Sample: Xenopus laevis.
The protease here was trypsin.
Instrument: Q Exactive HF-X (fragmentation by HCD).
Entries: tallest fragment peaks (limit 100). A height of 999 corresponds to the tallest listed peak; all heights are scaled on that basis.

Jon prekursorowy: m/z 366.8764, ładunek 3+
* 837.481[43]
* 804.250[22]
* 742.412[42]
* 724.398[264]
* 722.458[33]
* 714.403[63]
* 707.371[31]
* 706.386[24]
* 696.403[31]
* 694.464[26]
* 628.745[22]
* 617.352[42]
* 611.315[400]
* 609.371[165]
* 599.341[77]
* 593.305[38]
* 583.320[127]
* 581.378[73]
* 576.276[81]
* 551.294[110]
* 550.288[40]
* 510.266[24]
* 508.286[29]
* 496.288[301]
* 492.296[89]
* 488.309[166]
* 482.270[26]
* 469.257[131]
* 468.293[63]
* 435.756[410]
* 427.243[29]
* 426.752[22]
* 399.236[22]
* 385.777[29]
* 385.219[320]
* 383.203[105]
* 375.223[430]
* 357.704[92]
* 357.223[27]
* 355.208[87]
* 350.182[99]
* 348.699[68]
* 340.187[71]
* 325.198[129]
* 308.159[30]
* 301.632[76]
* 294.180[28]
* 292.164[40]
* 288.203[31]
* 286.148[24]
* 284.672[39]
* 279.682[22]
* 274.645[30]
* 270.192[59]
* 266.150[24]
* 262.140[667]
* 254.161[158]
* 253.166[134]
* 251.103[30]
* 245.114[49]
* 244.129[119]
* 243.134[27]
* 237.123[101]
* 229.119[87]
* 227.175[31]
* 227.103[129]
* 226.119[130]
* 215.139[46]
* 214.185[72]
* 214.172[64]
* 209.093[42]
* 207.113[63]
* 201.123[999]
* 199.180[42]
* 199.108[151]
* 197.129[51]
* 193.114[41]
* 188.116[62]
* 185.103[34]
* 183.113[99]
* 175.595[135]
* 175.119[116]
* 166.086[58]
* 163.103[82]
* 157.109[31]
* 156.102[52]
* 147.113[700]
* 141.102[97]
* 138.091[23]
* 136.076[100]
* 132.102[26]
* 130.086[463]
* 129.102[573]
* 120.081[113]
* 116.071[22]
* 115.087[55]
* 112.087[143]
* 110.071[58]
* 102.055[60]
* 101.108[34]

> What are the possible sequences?
#1 DLRPELLDK [99%]

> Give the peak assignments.
201.123 a_2
147.113 y_1
262.140 y_2
129.102 y_1-H2O
130.086 y_1-NH3
375.223 y_3
435.756 y_7^2
611.315 b_5
385.219 b_3
496.288 LRPE internal
724.398 b_6
488.309 y_4
254.161 RP internal
199.108 PE-CO internal
112.087 R-NH3 immonium
227.103 PE internal
583.320 a_5
244.129 y_2-H2O
383.203 RPE internal
357.704 y_6^2
492.296 y_8^2
229.119 b_2
599.341 y_5-H2O
340.187 PEL internal
348.699 y_6-H2O^2
714.403 y_6
188.116 y_3^2
102.055 E immonium
270.192 LR internal
245.114 y_2-NH3
215.139 EL-CO internal
837.481 b_7
209.093 PE-H2O internal
199.180 LL-CO internal
617.352 y_5
193.114 b_3^2
593.305 b_5-H2O
101.108 K immonium
696.403 a_6
227.175 LL internal
707.371 b_6-NH3
427.243 y_7-NH3^2
243.134 EL internal
357.223 a_3
482.270 b_4
706.386 b_6-H2O
426.752 y_7-H2O^2

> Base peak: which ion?
It is a_2 at m/z 201.123: the first 2 residues (DL), charge 1+, minus CO.

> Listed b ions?
b2, b3, b4, b5, b6 and b7.

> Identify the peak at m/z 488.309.
Peak at m/z 488.309, assigned y_4: the last 4 residues (LLDK), charge 1+.